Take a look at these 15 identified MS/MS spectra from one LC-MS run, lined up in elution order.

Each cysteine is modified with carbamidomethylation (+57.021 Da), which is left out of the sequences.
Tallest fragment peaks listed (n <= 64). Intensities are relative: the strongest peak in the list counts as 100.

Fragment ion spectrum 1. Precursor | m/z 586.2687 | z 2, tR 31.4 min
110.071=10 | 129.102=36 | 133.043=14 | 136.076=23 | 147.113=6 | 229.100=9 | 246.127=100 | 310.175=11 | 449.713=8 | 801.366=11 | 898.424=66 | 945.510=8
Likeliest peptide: CIPTSSSEYK (90%)
Theoretical neutral mass: 1170.5227 Da
Protein match: Knottin scorpion toxin-like domain-containing protein (A0A3Q7HRT6)
Location: 65-74
What each peak is:
110.071=10 none | 129.102=36 y1-H2O | 133.043=14 a1 | 136.076=23 imm Y | 147.113=6 y1 | 229.100=9 none | 246.127=100 a2 | 310.175=11 y2 | 449.713=8 y8++ | 801.366=11 y7 | 898.424=66 y8 | 945.510=8 none

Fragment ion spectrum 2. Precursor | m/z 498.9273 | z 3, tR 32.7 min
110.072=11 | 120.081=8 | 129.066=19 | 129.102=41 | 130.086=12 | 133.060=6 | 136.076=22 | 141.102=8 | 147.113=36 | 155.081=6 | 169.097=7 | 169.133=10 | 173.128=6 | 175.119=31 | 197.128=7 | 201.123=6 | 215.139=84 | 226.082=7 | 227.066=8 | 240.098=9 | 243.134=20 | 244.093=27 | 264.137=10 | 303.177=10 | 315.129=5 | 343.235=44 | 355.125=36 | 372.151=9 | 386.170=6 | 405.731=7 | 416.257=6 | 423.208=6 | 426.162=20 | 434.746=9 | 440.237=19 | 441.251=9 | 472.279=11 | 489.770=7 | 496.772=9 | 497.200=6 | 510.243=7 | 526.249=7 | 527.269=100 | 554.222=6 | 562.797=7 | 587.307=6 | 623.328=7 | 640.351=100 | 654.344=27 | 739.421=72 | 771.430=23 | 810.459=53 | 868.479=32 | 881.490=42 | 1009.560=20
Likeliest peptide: LEQDQAAVISHQR (99%)
Theoretical neutral mass: 1493.7587 Da
Protein match: acetyl-CoA C-acyltransferase (A0A3Q7I392)
Location: 262-274
What each peak is:
110.072=11 imm H | 120.081=8 none | 129.066=19 none | 129.102=41 none | 130.086=12 none | 133.060=6 none | 136.076=22 none | 141.102=8 none | 147.113=36 none | 155.081=6 none | 169.097=7 none | 169.133=10 none | 173.128=6 IS-CO internal | 175.119=31 y1 | 197.128=7 none | 201.123=6 IS internal | 215.139=84 a2 | 226.082=7 none | 227.066=8 none | 240.098=9 none | 243.134=20 b2 | 244.093=27 QD internal | 264.137=10 y4++ | 303.177=10 y2 | 315.129=5 DQA internal | 343.235=44 none | 355.125=36 none | 372.151=9 QDQ internal | 386.170=6 DQAA internal | 405.731=7 y7++ | 416.257=6 none | 423.208=6 y3-NH3 | 426.162=20 none | 434.746=9 none | 440.237=19 y3 | 441.251=9 y8++ | 472.279=11 none | 489.770=7 none | 496.772=9 y9-NH3++ | 497.200=6 none | 510.243=7 y4-NH3 | 526.249=7 none | 527.269=100 y4 | 554.222=6 none | 562.797=7 y10++ | 587.307=6 none | 623.328=7 y5-NH3 | 640.351=100 y5 | 654.344=27 none | 739.421=72 y6 | 771.430=23 none | 810.459=53 y7 | 868.479=32 none | 881.490=42 y8 | 1009.560=20 y9

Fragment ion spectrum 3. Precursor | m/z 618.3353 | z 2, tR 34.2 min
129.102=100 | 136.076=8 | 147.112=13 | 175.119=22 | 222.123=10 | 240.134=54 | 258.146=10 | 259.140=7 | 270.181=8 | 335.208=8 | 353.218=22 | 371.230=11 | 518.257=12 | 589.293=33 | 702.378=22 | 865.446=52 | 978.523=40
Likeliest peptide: EKLYLANQEK (99%)
Theoretical neutral mass: 1234.6558 Da
Protein match: Clathrin light chain (A0A3Q7HCQ3)
Location: 213-222
What each peak is:
129.102=100 y1-H2O | 136.076=8 imm Y | 147.112=13 y1 | 175.119=22 none | 222.123=10 none | 240.134=54 b2-H2O | 258.146=10 b2 | 259.140=7 none | 270.181=8 none | 335.208=8 none | 353.218=22 b3-H2O | 371.230=11 b3 | 518.257=12 y4 | 589.293=33 y5 | 702.378=22 y6 | 865.446=52 y7 | 978.523=40 y8

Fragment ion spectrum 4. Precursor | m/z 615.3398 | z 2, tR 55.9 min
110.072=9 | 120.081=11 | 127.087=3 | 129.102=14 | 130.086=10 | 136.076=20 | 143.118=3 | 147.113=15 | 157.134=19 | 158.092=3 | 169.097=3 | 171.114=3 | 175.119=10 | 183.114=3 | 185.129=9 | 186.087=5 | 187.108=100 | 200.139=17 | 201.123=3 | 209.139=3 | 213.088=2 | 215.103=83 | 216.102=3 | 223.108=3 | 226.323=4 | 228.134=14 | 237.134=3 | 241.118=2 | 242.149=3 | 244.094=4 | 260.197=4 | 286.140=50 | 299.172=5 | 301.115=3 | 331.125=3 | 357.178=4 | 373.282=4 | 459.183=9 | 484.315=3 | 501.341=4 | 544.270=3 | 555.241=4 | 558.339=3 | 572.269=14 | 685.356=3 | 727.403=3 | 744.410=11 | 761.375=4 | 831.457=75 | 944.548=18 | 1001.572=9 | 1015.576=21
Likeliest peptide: DVAISQDQLIK (99%)
Theoretical neutral mass: 1228.6663 Da
Protein match: Eukaryotic translation initiation factor 4G (LOC101248714, A0A3Q7EJS6)
Location: 1685-1695
What each peak is:
110.072=9 none | 120.081=11 none | 127.087=3 none | 129.102=14 y1-H2O | 130.086=10 y1-NH3 | 136.076=20 none | 143.118=3 VA-CO internal | 147.113=15 y1 | 157.134=19 AI-CO internal | 158.092=3 none | 169.097=3 none | 171.114=3 VA internal | 175.119=10 none | 183.114=3 IS-H2O internal | 185.129=9 AI internal | 186.087=5 none | 187.108=100 a2 | 200.139=17 none | 201.123=3 IS internal | 209.139=3 none | 213.088=2 none | 215.103=83 b2 | 216.102=3 none | 223.108=3 none | 226.323=4 none | 228.134=14 none | 237.134=3 none | 241.118=2 none | 242.149=3 QL internal | 244.094=4 QD internal | 260.197=4 y2 | 286.140=50 b3 | 299.172=5 none | 301.115=3 none | 331.125=3 SQD internal | 357.178=4 DQL internal | 373.282=4 y3 | 459.183=9 SQDQ internal | 484.315=3 y4-NH3 | 501.341=4 y4 | 544.270=3 none | 555.241=4 none | 558.339=3 none | 572.269=14 none | 685.356=3 none | 727.403=3 y6-NH3 | 744.410=11 none | 761.375=4 none | 831.457=75 y7 | 944.548=18 y8 | 1001.572=9 none | 1015.576=21 y9

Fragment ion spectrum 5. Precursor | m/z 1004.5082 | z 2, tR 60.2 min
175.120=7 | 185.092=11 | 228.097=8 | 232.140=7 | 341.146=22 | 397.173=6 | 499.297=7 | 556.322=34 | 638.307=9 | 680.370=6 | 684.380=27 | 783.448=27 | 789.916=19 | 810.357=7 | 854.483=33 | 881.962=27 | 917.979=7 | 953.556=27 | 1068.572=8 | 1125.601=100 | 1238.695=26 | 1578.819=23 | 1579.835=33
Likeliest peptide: SSAPSPDQIGDVAVQGPVAGR (99%)
Theoretical neutral mass: 2007.0021 Da
Protein match: WRKY domain-containing protein (A0A3Q7I011)
Location: 430-450
What each peak is:
175.120=7 y1 | 185.092=11 PS internal | 228.097=8 b3-H2O | 232.140=7 y2 | 341.146=22 PDQ internal | 397.173=6 PSPD internal | 499.297=7 y5 | 556.322=34 y6 | 638.307=9 none | 680.370=6 none | 684.380=27 y7 | 783.448=27 y8 | 789.916=19 y16++ | 810.357=7 none | 854.483=33 y9 | 881.962=27 y18++ | 917.979=7 none | 953.556=27 y10 | 1068.572=8 y11 | 1125.601=100 y12 | 1238.695=26 y13 | 1578.819=23 y16 | 1579.835=33 y16 M+1

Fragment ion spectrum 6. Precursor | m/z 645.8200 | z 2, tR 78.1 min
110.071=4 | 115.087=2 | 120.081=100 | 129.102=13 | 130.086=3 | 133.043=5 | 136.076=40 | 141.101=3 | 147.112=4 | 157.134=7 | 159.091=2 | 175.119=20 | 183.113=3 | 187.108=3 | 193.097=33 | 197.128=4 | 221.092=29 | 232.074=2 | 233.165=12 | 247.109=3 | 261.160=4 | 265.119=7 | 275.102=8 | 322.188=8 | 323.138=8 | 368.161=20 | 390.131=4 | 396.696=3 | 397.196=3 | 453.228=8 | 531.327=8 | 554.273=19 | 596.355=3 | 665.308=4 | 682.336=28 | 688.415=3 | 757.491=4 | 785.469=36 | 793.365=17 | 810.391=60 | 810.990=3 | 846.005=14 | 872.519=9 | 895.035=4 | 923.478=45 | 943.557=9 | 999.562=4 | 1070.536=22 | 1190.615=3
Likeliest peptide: GYFLQQTMFR (99%)
Theoretical neutral mass: 1289.6227 Da
Protein match: Lactoylglutathione lyase (GLX1, Q42891)
Location: 25-34
What each peak is:
110.071=4 none | 115.087=2 none | 120.081=100 imm F | 129.102=13 none | 130.086=3 none | 133.043=5 none | 136.076=40 imm Y | 141.101=3 none | 147.112=4 none | 157.134=7 none | 159.091=2 none | 175.119=20 y1 | 183.113=3 none | 187.108=3 none | 193.097=33 a2 | 197.128=4 none | 221.092=29 b2 | 232.074=2 none | 233.165=12 FL-CO internal | 247.109=3 none | 261.160=4 FL internal | 265.119=7 none | 275.102=8 none | 322.188=8 y2 | 323.138=8 none | 368.161=20 b3 | 390.131=4 none | 396.696=3 y6-H2O++ | 397.196=3 none | 453.228=8 y3 | 531.327=8 none | 554.273=19 y4 | 596.355=3 none | 665.308=4 y5-NH3 | 682.336=28 y5 | 688.415=3 none | 757.491=4 none | 785.469=36 none | 793.365=17 y6-NH3 | 810.391=60 y6 | 810.990=3 none | 846.005=14 none | 872.519=9 none | 895.035=4 none | 923.478=45 y7 | 943.557=9 none | 999.562=4 none | 1070.536=22 y8 | 1190.615=3 none

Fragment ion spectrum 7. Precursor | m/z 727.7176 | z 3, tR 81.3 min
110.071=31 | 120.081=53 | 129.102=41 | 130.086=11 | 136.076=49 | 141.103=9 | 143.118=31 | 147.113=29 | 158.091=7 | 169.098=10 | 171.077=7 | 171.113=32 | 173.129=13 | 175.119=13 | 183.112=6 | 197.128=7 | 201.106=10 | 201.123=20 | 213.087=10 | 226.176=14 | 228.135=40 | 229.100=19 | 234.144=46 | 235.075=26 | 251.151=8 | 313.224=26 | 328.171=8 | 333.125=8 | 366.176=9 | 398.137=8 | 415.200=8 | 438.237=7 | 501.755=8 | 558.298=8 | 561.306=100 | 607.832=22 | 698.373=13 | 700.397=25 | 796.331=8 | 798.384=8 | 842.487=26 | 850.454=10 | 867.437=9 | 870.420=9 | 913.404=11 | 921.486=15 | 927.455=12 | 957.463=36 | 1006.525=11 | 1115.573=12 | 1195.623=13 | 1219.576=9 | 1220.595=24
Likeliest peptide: LGGLNSMLTVEHSPAIPMVSK (90%)
Theoretical neutral mass: 2180.1333 Da
Protein match: AGO4A (AGO4A, K4AT92)
Location: 615-635
What each peak is:
110.071=31 imm H | 120.081=53 none | 129.102=41 y1-H2O | 130.086=11 y1-NH3 | 136.076=49 none | 141.103=9 none | 143.118=31 a2 | 147.113=29 y1 | 158.091=7 none | 169.098=10 none | 171.077=7 none | 171.113=32 b2 | 173.129=13 none | 175.119=13 none | 183.112=6 none | 197.128=7 none | 201.106=10 none | 201.123=20 none | 213.087=10 none | 226.176=14 none | 228.135=40 b3 | 229.100=19 none | 234.144=46 y2 | 235.075=26 none | 251.151=8 none | 313.224=26 none | 328.171=8 PMV internal | 333.125=8 NSM internal | 366.176=9 VEH internal | 398.137=8 none | 415.200=8 PMVS internal | 438.237=7 b5-NH3 | 501.755=8 none | 558.298=8 none | 561.306=100 y5 | 607.832=22 none | 698.373=13 y13++ | 700.397=25 none | 796.331=8 none | 798.384=8 none | 842.487=26 y8 | 850.454=10 b17-H2O++ | 867.437=9 none | 870.420=9 none | 913.404=11 none | 921.486=15 none | 927.455=12 none | 957.463=36 none | 1006.525=11 none | 1115.573=12 b11 | 1195.623=13 y11 | 1219.576=9 none | 1220.595=24 none

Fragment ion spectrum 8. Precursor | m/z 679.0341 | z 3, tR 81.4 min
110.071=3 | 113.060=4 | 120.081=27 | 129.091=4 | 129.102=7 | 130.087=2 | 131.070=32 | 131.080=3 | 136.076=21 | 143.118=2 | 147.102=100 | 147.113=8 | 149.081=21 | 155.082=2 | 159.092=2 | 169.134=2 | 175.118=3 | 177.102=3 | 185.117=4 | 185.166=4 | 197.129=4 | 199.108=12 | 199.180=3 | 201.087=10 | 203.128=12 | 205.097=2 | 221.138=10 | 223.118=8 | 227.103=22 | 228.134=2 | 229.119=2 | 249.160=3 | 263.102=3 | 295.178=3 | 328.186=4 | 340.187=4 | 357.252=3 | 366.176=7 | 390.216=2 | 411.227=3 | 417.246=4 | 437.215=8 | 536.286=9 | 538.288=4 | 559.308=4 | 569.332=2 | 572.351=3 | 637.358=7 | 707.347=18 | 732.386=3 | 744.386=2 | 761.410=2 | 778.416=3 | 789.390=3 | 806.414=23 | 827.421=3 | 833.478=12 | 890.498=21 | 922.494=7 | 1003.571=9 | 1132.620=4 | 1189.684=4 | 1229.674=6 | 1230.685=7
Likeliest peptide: LDHAVGNVPELGPVVDYIK (99%)
Theoretical neutral mass: 2034.0786 Da
Protein match: 4-hydroxyphenylpyruvate dioxygenase (LOC101257377, A0A3Q7HCX5)
Location: 215-233
What each peak is:
110.071=3 imm H | 113.060=4 none | 120.081=27 none | 129.091=4 none | 129.102=7 y1-H2O | 130.087=2 y1-NH3 | 131.070=32 none | 131.080=3 none | 136.076=21 imm Y | 143.118=2 none | 147.102=100 none | 147.113=8 y1 | 149.081=21 none | 155.082=2 none | 159.092=2 none | 169.134=2 none | 175.118=3 none | 177.102=3 none | 185.117=4 none | 185.166=4 none | 197.129=4 none | 199.108=12 none | 199.180=3 none | 201.087=10 none | 203.128=12 none | 205.097=2 none | 221.138=10 none | 223.118=8 none | 227.103=22 none | 228.134=2 AVG internal | 229.119=2 b2 | 249.160=3 none | 263.102=3 none | 295.178=3 none | 328.186=4 none | 340.187=4 PEL internal | 357.252=3 none | 366.176=7 b3 | 390.216=2 none | 411.227=3 PVVD internal | 417.246=4 y7++ | 437.215=8 b4 | 536.286=9 b5 | 538.288=4 y4 | 559.308=4 none | 569.332=2 none | 572.351=3 none | 637.358=7 y5 | 707.347=18 b7 | 732.386=3 none | 744.386=2 none | 761.410=2 none | 778.416=3 a8 | 789.390=3 b8-NH3 | 806.414=23 b8 | 827.421=3 none | 833.478=12 y7 | 890.498=21 y8 | 922.494=7 none | 1003.571=9 y9 | 1132.620=4 y10 | 1189.684=4 none | 1229.674=6 y11 | 1230.685=7 y11 M+1

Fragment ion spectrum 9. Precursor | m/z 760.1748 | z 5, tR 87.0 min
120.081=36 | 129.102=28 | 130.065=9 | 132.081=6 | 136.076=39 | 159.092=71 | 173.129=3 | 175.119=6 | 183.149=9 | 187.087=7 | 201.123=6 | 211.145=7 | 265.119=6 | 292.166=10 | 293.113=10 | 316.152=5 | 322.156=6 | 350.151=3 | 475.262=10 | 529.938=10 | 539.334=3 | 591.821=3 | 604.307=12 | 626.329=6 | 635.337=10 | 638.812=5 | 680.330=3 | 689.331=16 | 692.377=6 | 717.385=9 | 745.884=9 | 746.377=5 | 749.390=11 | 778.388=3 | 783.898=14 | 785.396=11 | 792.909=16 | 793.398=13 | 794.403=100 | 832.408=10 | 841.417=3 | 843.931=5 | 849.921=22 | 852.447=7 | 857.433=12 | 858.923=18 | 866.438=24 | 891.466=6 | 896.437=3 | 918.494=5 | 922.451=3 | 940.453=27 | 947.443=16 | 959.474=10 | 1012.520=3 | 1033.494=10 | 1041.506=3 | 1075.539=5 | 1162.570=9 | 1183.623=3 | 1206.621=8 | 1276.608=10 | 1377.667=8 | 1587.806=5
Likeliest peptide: YKPTQHGSIGISLDSFWYEPLTNSKDDIEATQR (99%)
Theoretical neutral mass: 3795.8380 Da
Protein match: Beta-glucosidase (LOC101256510, A0A3Q7EAX7)
Location: 254-286
What each peak is:
120.081=36 imm F | 129.102=28 none | 130.065=9 none | 132.081=6 none | 136.076=39 imm Y | 159.092=71 imm W | 173.129=3 SI-CO internal | 175.119=6 y1 | 183.149=9 PL-CO internal | 187.087=7 none | 201.123=6 SI internal | 211.145=7 PL internal | 265.119=6 YE-CO internal | 292.166=10 b2 | 293.113=10 YE internal | 316.152=5 SLD internal | 322.156=6 WY-CO internal | 350.151=3 WY internal | 475.262=10 y4 | 529.938=10 y14+++ | 539.334=3 none | 591.821=3 b11++ | 604.307=12 y5 | 626.329=6 b12-H2O++ | 635.337=10 b12++ | 638.812=5 y11++ | 680.330=3 y12-H2O++ | 689.331=16 y12++ | 692.377=6 none | 717.385=9 y6 | 745.884=9 y13++ | 746.377=5 none | 749.390=11 b14++ | 778.388=3 none | 783.898=14 b15-H2O++ | 785.396=11 y14-H2O++ | 792.909=16 b15++ | 793.398=13 none | 794.403=100 y14++ | 832.408=10 y7 | 841.417=3 none | 843.931=5 none | 849.921=22 y15-H2O++ | 852.447=7 none | 857.433=12 b16-H2O++ | 858.923=18 y15++ | 866.438=24 b16++ | 891.466=6 none | 896.437=3 none | 918.494=5 none | 922.451=3 none | 940.453=27 y16++ | 947.443=16 y8 | 959.474=10 b17++ | 1012.520=3 b9 | 1033.494=10 y17++ | 1041.506=3 none | 1075.539=5 y9 | 1162.570=9 y10 | 1183.623=3 none | 1206.621=8 none | 1276.608=10 y11 | 1377.667=8 y12 | 1587.806=5 y14

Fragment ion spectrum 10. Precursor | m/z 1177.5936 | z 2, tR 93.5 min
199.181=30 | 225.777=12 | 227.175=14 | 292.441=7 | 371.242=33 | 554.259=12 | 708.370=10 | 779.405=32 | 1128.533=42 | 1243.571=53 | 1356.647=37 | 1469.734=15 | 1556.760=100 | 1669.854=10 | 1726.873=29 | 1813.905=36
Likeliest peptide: LLEGQSGISLIDSFDASSYPVR (99%)
Theoretical neutral mass: 2353.1802 Da
Protein match: 3-oxoacyl-[acyl-carrier-protein] synthase I, chloroplastic (LOC101251311, A0A3Q7HV22)
Location: 97-118
What each peak is:
199.181=30 a2 | 225.777=12 none | 227.175=14 b2 | 292.441=7 none | 371.242=33 y3 | 554.259=12 none | 708.370=10 y6 | 779.405=32 y7 | 1128.533=42 y10 | 1243.571=53 y11 | 1356.647=37 y12 | 1469.734=15 y13 | 1556.760=100 y14 | 1669.854=10 y15 | 1726.873=29 y16 | 1813.905=36 y17

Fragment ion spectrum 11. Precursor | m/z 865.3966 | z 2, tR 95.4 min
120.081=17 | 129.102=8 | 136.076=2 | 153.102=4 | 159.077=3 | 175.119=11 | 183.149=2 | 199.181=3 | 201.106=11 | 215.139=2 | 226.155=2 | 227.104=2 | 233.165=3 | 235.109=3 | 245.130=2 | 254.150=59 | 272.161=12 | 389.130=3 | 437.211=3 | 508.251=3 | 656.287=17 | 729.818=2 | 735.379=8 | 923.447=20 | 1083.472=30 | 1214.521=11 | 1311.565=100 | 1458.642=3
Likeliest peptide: GTLFPMCGMNLAFDR (99%)
Theoretical neutral mass: 1728.7786 Da
What each peak is:
120.081=17 imm F | 129.102=8 none | 136.076=2 none | 153.102=4 none | 159.077=3 b2 | 175.119=11 y1 | 183.149=2 none | 199.181=3 none | 201.106=11 none | 215.139=2 TL internal | 226.155=2 none | 227.104=2 none | 233.165=3 none | 235.109=3 none | 245.130=2 FP internal | 254.150=59 b3-H2O | 272.161=12 b3 | 389.130=3 PMC internal | 437.211=3 y3 | 508.251=3 y4 | 656.287=17 y11++ | 729.818=2 y12++ | 735.379=8 y6 | 923.447=20 y8 | 1083.472=30 y9 | 1214.521=11 y10 | 1311.565=100 y11 | 1458.642=3 y12

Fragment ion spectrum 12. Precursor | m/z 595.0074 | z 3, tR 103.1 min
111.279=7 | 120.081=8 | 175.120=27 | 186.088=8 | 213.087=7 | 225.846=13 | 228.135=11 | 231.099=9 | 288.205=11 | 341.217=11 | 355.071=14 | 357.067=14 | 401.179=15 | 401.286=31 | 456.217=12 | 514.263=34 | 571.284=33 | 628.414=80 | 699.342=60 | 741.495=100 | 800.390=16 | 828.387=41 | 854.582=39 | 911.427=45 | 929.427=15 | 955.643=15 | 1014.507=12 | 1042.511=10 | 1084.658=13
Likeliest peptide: RDELGQETLLNLLLR (99%)
Theoretical neutral mass: 1781.9999 Da
Protein match: Probable 26S proteasome non-ATPase regulatory subunit 3 (LOC101244534, A0A3Q7EUS0)
Location: 195-209
What each peak is:
111.279=7 none | 120.081=8 none | 175.120=27 y1 | 186.088=8 GQ internal | 213.087=7 ET-H2O internal | 225.846=13 none | 228.135=11 LN internal | 231.099=9 ET internal | 288.205=11 y2 | 341.217=11 LLN internal | 355.071=14 none | 357.067=14 none | 401.179=15 b3 | 401.286=31 y3 | 456.217=12 b8-H2O++ | 514.263=34 b4 | 571.284=33 b5 | 628.414=80 y5 | 699.342=60 b6 | 741.495=100 y6 | 800.390=16 a7 | 828.387=41 b7 | 854.582=39 y7 | 911.427=45 b8-H2O | 929.427=15 b8 | 955.643=15 y8 | 1014.507=12 none | 1042.511=10 b9 | 1084.658=13 y9

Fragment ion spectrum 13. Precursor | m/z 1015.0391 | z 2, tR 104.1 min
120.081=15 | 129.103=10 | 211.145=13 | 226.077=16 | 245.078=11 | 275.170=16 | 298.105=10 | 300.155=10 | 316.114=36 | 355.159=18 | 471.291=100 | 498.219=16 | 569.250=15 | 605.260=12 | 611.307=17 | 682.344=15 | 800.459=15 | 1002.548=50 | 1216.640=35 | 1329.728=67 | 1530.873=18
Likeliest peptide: EDALASIIDVTTSELPVQK (90%)
Theoretical neutral mass: 2028.0627 Da
Protein match: ER membrane protein complex subunit 1 (A0A3Q7HWY2)
Location: 408-426
What each peak is:
120.081=15 none | 129.103=10 y1-H2O | 211.145=13 LP internal | 226.077=16 none | 245.078=11 b2 | 275.170=16 y2 | 298.105=10 b3-H2O | 300.155=10 DAL internal | 316.114=36 b3 | 355.159=18 none | 471.291=100 y4 | 498.219=16 none | 569.250=15 b6-H2O | 605.260=12 none | 611.307=17 none | 682.344=15 b7-H2O | 800.459=15 y7 | 1002.548=50 y9 | 1216.640=35 y11 | 1329.728=67 y12 | 1530.873=18 none

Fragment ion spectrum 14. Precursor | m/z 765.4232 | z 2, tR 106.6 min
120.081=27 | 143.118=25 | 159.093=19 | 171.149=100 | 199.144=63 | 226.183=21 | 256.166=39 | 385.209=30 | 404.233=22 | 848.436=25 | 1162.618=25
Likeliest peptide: VVGIDVVEMALWAK (90%)
Theoretical neutral mass: 1528.8323 Da
What each peak is:
120.081=27 none | 143.118=25 none | 159.093=19 imm W | 171.149=100 a2 | 199.144=63 b2 | 226.183=21 none | 256.166=39 b3 | 385.209=30 VGID internal | 404.233=22 y3 | 848.436=25 y7 | 1162.618=25 none

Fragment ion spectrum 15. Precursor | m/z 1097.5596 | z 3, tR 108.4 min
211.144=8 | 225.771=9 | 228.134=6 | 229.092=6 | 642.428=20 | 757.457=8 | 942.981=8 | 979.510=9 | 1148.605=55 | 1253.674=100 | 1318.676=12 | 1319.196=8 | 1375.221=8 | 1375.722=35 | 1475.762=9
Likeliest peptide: LNNAENEPIPLQWSWRPEMIDDAIILGR (90%)
Theoretical neutral mass: 3289.6554 Da
Protein match: Beta-galactosidase (LOC101260450, A0A3Q7I5X6)
Location: 422-449
What each peak is:
211.144=8 PI internal | 225.771=9 none | 228.134=6 b2 | 229.092=6 none | 642.428=20 y6 | 757.457=8 y7 | 942.981=8 none | 979.510=9 y16++ | 1148.605=55 y19++ | 1253.674=100 y21++ | 1318.676=12 none | 1319.196=8 none | 1375.221=8 y23++ | 1375.722=35 none | 1475.762=9 none

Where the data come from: Sampled organism(s): Solanum lycopersicum. Recorded for this sample: strain: Micro-Tom; material: stamens from 10 mm floral buds. Proteins were digested with trypsin. What were the spectra measured on? Q Exactive.